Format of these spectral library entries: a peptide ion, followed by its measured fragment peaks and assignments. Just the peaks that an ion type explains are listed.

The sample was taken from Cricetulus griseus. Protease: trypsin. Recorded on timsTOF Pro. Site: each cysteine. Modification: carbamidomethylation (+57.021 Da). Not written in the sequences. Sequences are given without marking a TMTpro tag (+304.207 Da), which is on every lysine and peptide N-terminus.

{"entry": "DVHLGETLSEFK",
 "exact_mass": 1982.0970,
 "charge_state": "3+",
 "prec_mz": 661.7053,
 "msms": [[110.073, 999, "H immonium"], [120.081, 154, "F immonium"], [413.746, 68, "b_5^2"], [420.241, 192, "b_1"], [451.320, 121, "y_1"], [491.310, 48, "a_2"], [519.308, 554, "b_2"], [519.780, 98, "b_7-H2O^2"], [528.791, 44, "b_7^2"], [598.385, 90, "y_2"], [628.372, 116, "a_3"], [655.379, 45, "y_9-H2O^2"], [656.365, 268, "b_3"], [727.435, 57, "y_3"], [769.450, 82, "b_4"], [814.462, 154, "y_4"], [927.543, 115, "y_5"], [955.504, 144, "b_6"], [1238.670, 87, "b_9-H2O"]]}
How sure: very high